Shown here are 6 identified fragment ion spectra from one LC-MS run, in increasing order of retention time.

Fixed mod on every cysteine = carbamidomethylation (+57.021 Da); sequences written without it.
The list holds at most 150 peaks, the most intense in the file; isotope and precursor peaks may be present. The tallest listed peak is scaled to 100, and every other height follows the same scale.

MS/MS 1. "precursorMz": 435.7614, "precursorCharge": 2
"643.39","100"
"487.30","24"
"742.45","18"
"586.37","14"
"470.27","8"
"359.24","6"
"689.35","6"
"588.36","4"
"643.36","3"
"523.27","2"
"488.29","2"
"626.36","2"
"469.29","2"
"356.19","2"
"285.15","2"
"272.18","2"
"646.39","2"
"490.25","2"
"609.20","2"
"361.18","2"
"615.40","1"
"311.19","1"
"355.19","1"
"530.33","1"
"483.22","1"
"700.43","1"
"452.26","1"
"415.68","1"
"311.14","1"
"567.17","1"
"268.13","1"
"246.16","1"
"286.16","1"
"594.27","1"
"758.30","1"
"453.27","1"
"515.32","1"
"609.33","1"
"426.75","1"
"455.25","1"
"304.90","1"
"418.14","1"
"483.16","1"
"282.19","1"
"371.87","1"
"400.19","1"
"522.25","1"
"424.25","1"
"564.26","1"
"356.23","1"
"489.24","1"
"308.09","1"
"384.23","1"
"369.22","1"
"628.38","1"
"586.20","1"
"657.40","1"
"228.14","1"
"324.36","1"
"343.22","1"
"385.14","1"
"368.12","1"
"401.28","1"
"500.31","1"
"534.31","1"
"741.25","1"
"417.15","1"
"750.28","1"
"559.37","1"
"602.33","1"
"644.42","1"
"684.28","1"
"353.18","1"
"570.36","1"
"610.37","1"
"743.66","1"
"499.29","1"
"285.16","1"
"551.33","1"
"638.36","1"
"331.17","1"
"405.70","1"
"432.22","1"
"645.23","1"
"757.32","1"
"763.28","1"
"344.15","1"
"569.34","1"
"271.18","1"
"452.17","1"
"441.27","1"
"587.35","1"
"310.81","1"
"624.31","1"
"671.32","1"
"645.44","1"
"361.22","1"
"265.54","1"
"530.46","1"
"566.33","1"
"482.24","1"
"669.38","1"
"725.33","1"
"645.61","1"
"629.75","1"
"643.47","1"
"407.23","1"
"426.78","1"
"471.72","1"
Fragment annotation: y3 +ALR 359.24, y4 +Q 487.30, y5 +V 586.37, y6 +G 643.39, y7 +V 742.45, b4 285.15, y2-NH3 271.18, y4-H2O 469.29, y4-NH3 470.27, y5-NH3 569.34, y6-NH3 626.36, prec-H2O++ 426.75, internal GVQA 356.19
Likeliest peptide: GAVGVQALR [confident, 99%]

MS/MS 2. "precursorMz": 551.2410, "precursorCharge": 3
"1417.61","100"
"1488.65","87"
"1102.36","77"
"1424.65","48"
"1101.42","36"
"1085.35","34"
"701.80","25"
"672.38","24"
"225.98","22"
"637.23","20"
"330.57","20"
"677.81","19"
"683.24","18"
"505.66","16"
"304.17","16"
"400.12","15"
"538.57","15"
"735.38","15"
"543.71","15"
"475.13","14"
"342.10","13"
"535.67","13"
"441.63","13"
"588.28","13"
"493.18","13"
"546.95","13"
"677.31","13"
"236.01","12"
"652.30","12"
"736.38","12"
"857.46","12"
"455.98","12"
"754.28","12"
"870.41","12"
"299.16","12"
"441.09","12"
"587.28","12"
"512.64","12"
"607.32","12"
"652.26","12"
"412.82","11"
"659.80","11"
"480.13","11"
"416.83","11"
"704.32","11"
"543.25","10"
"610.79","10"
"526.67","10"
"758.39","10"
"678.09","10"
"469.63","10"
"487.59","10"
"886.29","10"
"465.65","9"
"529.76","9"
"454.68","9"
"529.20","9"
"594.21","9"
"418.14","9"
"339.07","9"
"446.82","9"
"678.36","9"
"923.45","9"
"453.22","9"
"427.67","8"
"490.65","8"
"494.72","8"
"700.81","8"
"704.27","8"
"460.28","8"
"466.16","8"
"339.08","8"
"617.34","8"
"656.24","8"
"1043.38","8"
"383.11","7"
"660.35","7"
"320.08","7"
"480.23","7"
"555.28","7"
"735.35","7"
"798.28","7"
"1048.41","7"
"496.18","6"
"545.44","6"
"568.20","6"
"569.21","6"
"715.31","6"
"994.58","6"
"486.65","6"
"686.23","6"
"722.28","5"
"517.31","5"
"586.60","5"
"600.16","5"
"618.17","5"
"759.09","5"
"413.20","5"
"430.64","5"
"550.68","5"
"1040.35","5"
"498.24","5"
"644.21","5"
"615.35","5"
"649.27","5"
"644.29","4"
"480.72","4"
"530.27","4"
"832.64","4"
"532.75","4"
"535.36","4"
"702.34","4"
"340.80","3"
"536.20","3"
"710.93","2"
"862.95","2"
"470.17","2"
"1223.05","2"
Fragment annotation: y4 460.28, y5 +M[+15.9949] 607.32, y5++ 304.17, y6 +A 678.36, y7 +G 735.38, y9++ +HW 529.76, y10++ +D 587.28, y12 +DE 1417.61, y13 +A 1488.65, b5 594.21, y6-H2O 660.35, y8-CH4SO 857.46, y10-CH4SO++ 555.28, y13-CH4SO 1424.65, y9++ 13C 530.27, y7 13C 736.38
Likeliest peptide: YADEDHWGAM[+15.9949]TALR [confident, 99%]

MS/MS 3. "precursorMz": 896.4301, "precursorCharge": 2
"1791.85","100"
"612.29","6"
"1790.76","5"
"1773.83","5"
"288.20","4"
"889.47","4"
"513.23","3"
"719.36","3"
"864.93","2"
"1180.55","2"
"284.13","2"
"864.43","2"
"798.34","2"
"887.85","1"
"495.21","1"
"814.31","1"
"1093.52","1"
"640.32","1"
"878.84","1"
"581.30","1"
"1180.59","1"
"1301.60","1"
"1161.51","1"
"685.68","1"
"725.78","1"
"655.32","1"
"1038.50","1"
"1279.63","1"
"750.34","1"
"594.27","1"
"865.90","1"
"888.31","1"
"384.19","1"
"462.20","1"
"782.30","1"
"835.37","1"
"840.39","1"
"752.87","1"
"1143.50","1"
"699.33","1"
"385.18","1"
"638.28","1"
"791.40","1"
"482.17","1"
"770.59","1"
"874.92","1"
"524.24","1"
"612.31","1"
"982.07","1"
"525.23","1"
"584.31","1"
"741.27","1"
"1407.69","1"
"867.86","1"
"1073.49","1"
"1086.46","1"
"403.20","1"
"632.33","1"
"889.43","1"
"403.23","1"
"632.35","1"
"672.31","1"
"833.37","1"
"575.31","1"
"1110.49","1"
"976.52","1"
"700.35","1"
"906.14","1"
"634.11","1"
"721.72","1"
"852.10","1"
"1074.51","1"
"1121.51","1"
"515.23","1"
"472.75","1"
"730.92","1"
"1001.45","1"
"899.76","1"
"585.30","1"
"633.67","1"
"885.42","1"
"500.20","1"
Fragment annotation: y2 +LR 288.20, y3 +D 403.23, y5 +TA 575.31, y6 +G 632.33, y7 +S 719.36, y9 +GL 889.47, y11 +GM[+15.9949] 1093.52, y12 +S 1180.55, y13 +V 1279.63, y13++ 640.32, y14 +Q 1407.69, b5 513.23, b6 +V 612.29, b7 +S 699.33, b11 1073.49, b5-H2O 495.21, b12-NH3 1143.50, prec-CH4SO++ 864.43, prec 1791.85, prec-CH4SO++ 13C 864.93
Likeliest peptide: TPDAQVSGM[+15.9949]GLSGTADLR [fairly confident, 90%]

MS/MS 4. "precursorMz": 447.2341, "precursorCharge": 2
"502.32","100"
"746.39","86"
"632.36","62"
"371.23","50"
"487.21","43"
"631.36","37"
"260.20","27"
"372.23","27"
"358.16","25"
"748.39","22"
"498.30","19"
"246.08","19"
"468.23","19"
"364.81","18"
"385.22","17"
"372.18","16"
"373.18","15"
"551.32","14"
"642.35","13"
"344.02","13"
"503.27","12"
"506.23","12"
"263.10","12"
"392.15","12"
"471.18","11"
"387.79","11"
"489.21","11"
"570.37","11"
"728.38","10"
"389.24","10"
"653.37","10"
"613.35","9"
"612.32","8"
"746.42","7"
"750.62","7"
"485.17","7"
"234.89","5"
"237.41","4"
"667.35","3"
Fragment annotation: y2 +IK 260.20, y3 +E 389.24, y4 +L 502.32, y5 +E 631.36, y6 +D 746.39, b2 +FD 263.10, b3 +E 392.15, y3-H2O 371.23, y5-H2O 613.35, y6-H2O 728.38, internal ELE 372.18, internal DELE 487.21, y3-H2O 13C 372.23
Likeliest peptide: FDELEIK [confident, 99%]

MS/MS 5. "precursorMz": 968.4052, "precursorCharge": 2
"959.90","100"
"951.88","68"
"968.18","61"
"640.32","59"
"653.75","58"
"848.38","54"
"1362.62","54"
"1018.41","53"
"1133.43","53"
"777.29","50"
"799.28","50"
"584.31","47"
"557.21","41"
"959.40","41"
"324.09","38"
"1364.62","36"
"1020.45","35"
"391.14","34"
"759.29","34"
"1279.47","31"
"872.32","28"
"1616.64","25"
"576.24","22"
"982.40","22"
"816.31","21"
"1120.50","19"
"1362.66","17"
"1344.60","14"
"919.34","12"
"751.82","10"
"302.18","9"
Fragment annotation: y5 640.32, y9 1120.50, b7 816.31, b9 +TT 1018.41, b10 +D 1133.43, y11-H2O 1344.60, b7-NH3 799.28, b11-NH3 1279.47, prec-H2O++ 959.40, prec-NH3++ 959.90
Likeliest peptide: DENNTNQTTDYGFNFR [fairly confident, 90%]

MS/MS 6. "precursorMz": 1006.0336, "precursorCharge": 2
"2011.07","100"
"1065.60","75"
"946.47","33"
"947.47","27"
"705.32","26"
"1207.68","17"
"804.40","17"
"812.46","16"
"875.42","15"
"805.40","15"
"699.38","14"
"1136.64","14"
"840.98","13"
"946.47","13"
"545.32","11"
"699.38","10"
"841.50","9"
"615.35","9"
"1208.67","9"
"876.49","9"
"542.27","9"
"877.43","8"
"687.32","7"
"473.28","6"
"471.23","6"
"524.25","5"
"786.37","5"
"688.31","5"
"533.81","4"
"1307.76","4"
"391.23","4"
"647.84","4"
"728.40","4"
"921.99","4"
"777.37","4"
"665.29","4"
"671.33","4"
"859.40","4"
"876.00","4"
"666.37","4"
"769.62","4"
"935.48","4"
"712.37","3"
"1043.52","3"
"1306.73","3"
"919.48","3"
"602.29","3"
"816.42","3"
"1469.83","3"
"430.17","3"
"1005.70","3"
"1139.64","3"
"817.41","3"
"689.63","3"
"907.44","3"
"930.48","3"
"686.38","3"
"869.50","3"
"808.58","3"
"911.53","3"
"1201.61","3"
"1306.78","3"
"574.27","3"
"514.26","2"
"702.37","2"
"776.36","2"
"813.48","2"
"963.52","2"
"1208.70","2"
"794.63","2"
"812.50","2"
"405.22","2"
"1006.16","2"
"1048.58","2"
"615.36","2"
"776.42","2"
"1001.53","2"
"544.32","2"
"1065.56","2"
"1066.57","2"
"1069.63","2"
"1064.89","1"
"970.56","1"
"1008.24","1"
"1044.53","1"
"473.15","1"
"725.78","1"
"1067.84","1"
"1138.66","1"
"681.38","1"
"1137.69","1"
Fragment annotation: y6 699.38, y7 +L 812.46, y8 +V 911.53, y10 +PG 1065.60, y11 +A 1136.64, y12 +A 1207.68, y13 +V 1306.73, y14 +Y 1469.83, y17++ +API 876.00, b5 542.27, b6 +Y 705.32, b7 +V 804.40, b8 +A 875.42, b9 +A 946.47, b10 +P 1043.52, y6-H2O 681.38, y10-NH3 1048.58, b5-H2O 524.25, b6-H2O 687.32, b7-H2O 786.37, prec 2011.07, internal PIYV 473.28, internal PIYVA 544.32, internal PIYVAA 615.35, b7 13C 805.40, b9 13C 947.47
Likeliest peptide: EMAPIYVAAPGVLPQEVAR [confident, 99%]

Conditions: Sample from Caulobacter vibrioides NA1000. Recorded for this sample: strain: NA1000; medium: PYE. Proteolysis: trypsin. Measured on timsTOF Pro.